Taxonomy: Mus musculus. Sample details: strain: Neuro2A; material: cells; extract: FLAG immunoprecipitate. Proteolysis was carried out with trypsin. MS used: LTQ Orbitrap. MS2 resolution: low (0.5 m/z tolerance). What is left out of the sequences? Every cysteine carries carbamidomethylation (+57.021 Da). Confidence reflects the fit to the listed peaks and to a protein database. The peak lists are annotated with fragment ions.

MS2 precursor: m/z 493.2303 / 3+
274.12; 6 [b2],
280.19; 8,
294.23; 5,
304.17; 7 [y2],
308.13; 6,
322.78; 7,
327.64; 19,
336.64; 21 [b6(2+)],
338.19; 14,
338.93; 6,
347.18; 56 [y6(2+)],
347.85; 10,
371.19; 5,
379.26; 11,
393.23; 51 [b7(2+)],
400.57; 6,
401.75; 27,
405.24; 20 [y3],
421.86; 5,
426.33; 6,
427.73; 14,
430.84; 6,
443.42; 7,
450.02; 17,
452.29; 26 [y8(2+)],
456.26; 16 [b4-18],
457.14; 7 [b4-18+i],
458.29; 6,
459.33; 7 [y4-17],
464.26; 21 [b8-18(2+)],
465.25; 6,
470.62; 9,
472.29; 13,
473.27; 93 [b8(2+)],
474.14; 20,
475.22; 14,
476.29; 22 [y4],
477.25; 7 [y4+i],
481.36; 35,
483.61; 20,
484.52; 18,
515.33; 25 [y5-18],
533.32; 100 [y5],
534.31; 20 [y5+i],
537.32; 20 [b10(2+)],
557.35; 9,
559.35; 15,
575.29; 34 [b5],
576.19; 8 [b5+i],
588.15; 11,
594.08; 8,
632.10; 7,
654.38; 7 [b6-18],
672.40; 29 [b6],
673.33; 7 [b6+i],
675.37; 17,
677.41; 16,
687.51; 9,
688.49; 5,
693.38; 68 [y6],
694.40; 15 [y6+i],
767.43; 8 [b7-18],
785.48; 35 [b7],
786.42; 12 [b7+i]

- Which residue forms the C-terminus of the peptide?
  R, that is, arginine.

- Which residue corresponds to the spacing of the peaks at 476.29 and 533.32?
  Between the peaks lies a gap of 57.03, matching glycine (G), for which the residue mass is 57.02.

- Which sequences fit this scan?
  CLAETPLCGATER
Assignment confidence: 0.99

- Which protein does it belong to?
  PDZ domain-containing protein 8 (Pdzd8, B9EJ80), residues 877 to 889.

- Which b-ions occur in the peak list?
  b2, b5, b6, b7, b8 and b10.

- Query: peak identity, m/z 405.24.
  m/z 405.24 corresponds to y3, i.e. the last 3 residues (TER), charge 1+.

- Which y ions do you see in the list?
  y2, y3, y4, y5, y6 and y8.